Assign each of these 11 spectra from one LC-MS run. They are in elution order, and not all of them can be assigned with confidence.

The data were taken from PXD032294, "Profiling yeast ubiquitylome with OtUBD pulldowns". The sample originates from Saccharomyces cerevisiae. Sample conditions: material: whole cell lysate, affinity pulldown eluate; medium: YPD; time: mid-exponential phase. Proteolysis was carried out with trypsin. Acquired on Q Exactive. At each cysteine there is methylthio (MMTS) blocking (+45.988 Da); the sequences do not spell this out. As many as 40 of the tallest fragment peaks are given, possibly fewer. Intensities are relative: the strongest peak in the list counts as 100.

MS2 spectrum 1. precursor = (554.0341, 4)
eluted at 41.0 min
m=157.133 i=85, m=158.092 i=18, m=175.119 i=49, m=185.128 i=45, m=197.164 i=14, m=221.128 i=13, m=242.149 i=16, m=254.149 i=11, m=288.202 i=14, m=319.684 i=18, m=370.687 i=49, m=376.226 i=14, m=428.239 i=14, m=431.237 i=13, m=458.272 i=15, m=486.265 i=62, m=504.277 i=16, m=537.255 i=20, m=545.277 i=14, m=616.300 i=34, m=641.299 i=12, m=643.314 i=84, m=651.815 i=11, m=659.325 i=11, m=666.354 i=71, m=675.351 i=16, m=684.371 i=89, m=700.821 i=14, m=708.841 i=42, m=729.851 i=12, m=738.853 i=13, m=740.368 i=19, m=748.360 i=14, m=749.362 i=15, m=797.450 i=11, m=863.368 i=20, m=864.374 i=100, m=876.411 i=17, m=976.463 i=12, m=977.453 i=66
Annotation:
428.239 y7^2+
458.272 a4
486.265 b4
616.300 y11^2+
643.314 y12-NH3^2+
651.815 y12^2+
666.354 b6-H2O
684.371 b6
708.841 y13^2+
748.360 b14^2+
797.450 b7
977.453 b18^2+
Interpretation: IRSEPTLNASSSDHKENSLK [90%]

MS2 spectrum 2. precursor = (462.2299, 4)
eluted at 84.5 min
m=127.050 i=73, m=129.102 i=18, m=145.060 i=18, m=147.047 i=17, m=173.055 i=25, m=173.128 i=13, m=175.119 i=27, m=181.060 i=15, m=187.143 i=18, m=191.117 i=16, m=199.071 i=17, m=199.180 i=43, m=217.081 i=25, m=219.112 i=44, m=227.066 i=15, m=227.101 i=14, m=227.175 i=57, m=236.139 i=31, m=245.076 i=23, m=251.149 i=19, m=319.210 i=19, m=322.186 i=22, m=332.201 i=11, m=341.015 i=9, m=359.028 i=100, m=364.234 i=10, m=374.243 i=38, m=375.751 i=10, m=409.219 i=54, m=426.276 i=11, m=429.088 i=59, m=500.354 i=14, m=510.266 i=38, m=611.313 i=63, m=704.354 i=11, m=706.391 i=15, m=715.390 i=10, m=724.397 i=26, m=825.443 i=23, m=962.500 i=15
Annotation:
145.060 a2
173.055 b2
175.119 y1
322.186 y2
409.219 y3
510.266 y4
611.313 y5
706.391 y6-H2O
715.390 y12^2+
724.397 y6
825.443 y7
962.500 y8
Interpretation: GDEDPEKLHTLTTSFR [99%]

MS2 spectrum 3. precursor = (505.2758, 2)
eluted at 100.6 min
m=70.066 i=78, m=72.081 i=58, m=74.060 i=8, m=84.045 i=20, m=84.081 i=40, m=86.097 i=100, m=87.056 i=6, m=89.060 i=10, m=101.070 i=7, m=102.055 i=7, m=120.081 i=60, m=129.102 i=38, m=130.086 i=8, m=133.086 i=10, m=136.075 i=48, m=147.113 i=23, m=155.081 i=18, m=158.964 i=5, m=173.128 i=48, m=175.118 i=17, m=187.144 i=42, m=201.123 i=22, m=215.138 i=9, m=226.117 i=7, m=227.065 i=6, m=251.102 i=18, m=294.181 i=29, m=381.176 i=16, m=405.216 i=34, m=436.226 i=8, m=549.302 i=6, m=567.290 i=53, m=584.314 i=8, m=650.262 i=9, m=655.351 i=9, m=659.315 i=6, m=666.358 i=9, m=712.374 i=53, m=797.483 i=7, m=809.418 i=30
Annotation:
70.066 Imm-P
72.081 Imm-V
86.097 Imm-L/I
120.081 Imm-F
136.075 Imm-Y
155.081 int PG
173.128 a2
175.118 y1
201.123 b2
226.117 int PGA
405.216 y7^2+
567.290 y4-NH3
584.314 y4
655.351 y5
712.374 y6
809.418 y7
Interpretation: SLPGAYFVR [98%]

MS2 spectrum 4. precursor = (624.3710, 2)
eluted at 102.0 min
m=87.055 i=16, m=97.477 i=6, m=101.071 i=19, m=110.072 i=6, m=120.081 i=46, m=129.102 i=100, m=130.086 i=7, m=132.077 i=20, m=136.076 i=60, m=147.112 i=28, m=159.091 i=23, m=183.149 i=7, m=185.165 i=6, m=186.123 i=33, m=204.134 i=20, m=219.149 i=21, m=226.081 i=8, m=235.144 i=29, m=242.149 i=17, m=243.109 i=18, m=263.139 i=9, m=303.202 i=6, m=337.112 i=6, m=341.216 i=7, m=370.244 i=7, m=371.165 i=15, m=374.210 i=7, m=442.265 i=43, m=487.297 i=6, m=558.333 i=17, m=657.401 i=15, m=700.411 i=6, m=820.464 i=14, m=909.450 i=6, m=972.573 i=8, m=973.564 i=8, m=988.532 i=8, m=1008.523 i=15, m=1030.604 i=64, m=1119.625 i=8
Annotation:
101.071 Imm-Q
120.081 Imm-F
129.102 y1-H2O
130.086 y1-NH3
147.112 y1
370.244 y3-H2O
374.210 b6^2+
972.573 y8
988.532 b8
1119.625 y9
Interpretation: KFELQTIQIK [90%]

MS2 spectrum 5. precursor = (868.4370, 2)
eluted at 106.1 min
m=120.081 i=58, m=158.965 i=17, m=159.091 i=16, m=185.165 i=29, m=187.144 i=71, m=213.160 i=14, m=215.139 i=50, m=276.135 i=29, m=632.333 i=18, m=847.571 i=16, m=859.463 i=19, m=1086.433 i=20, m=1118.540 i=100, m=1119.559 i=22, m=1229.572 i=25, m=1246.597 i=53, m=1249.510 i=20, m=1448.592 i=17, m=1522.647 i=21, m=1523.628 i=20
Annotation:
120.081 Imm-F
187.144 a2
215.139 b2
276.135 int FQ
632.333 y5
859.463 y7
1118.540 y10
1229.572 y11-NH3
1246.597 y11
Interpretation: TLFQQGSDNISEQLR [90%]

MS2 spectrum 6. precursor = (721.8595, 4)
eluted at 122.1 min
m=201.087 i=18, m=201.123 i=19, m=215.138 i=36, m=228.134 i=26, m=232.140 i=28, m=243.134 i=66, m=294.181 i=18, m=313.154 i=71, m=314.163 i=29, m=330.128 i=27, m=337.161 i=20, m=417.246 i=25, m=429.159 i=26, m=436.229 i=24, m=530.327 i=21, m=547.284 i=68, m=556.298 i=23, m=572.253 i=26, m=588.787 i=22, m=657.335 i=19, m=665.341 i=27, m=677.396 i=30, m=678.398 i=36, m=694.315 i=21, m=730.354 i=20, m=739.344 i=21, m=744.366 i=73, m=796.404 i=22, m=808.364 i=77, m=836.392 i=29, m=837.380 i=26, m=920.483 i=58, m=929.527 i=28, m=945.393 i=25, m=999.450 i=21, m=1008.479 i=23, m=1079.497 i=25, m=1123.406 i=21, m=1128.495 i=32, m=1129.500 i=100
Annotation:
201.123 b2
232.140 y2
547.284 y5
694.315 y6
744.366 y7-CH4SO
808.364 y7
1008.479 y9
Interpretation: LSTSAPSENVNSHTPILQSLNM(+15.99)SLDGR [60%]

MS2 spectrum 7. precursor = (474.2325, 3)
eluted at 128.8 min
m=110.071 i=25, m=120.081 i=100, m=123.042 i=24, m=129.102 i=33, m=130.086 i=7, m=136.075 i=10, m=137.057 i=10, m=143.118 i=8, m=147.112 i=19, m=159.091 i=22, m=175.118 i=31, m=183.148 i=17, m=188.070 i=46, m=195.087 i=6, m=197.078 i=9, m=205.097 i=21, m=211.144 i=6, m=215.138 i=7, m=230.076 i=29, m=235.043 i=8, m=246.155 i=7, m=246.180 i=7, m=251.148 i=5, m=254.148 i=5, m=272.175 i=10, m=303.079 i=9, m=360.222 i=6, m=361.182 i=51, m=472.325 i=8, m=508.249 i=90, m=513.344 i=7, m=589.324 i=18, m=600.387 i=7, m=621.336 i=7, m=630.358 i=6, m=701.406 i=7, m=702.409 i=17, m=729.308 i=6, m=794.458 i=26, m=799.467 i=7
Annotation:
120.081 Imm-F
159.091 Imm-W
175.118 y1
205.097 int FG
272.175 a2
361.182 y3
508.249 y4
621.336 y5
Interpretation: WIQDADALFGER [90%]

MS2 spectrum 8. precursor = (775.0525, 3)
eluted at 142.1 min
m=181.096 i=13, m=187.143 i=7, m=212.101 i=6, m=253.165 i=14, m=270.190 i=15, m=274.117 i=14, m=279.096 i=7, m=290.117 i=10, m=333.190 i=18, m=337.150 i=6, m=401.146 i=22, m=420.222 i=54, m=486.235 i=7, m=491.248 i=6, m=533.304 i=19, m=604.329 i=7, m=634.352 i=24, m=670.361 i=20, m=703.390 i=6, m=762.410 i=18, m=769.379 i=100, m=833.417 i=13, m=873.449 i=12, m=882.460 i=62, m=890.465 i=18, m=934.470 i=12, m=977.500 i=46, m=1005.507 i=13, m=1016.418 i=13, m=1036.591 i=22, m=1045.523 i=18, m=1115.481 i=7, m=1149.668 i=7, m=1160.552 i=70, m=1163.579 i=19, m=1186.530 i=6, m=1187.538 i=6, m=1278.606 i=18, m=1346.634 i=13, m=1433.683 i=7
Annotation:
253.165 b2-NH3
270.190 b2
274.117 int WS
279.096 int YD
333.190 y2
420.222 y3
533.304 y4
634.352 y5
762.410 y6
769.379 b7
873.449 y7-NH3
882.460 b8
890.465 y7
977.500 y8
1045.523 b9
1160.552 b10
1163.579 y9
1278.606 y10
1346.634 b11
Interpretation: IRPASEDIYDWSQQTLSWK [99%]

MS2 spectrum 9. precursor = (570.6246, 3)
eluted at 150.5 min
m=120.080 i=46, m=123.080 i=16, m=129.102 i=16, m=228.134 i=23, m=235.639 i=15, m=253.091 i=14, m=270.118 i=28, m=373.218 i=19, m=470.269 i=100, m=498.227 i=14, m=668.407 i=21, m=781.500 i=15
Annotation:
120.080 Imm-F
235.639 y4^2+
373.218 y3
470.269 y4
668.407 y6
Interpretation: ADSFFM(+15.99)DVLVVPPTR [90%]

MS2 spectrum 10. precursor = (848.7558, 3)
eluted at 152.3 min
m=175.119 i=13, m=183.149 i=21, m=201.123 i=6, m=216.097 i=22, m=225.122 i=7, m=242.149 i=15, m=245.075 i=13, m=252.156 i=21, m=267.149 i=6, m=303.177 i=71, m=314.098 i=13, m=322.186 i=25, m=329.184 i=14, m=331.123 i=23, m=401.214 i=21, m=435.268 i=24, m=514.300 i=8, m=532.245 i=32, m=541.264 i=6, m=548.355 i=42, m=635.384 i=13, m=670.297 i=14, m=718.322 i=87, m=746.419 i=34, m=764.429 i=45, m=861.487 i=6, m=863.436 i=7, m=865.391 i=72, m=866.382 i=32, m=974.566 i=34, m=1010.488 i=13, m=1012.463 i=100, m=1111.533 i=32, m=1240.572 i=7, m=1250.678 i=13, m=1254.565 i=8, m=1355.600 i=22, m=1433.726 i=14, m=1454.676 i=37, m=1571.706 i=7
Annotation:
175.119 y1
201.123 int LS
216.097 int SQ
245.075 int DE
303.177 y2
322.186 b3
329.184 int ISQ
331.123 int SQD
435.268 b4
532.245 y4
541.264 int PISQD
548.355 b5
635.384 b6
718.322 y5
746.419 b7-H2O
764.429 b7
861.487 b8
865.391 y6
974.566 b9
1012.463 y7
1111.533 y8
1240.572 y9
1355.600 y10
1433.726 b13
Interpretation: LAHLLSEPISQDEVFFWNDQR [99%]

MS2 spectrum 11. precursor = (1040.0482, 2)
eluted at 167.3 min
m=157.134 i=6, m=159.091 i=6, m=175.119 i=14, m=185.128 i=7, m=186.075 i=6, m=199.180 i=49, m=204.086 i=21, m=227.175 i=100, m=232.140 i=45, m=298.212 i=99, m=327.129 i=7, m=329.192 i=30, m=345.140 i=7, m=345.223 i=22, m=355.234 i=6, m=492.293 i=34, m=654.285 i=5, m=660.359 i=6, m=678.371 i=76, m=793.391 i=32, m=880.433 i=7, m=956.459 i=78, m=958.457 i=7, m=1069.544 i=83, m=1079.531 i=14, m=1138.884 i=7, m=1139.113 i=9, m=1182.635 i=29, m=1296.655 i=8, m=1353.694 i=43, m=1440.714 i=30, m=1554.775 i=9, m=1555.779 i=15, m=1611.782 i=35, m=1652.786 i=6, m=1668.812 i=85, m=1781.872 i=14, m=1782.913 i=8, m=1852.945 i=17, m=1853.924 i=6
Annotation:
157.134 int LA-CO
159.091 Imm-W
175.119 y1
185.128 int LA
199.180 a2
227.175 b2
232.140 y2
298.212 b3
345.223 y3
355.234 int LALG
492.293 y4
678.371 y5
793.391 y6
956.459 y7
1069.544 y8
1182.635 y9
1296.655 y10
1353.694 y11
1440.714 y12
1554.775 y13
1555.779 y13 isotope
1611.782 y14
1668.812 y15
1781.872 y16
1852.945 y17
Interpretation: ILALGGNSGNIIYDWFIGR [90%]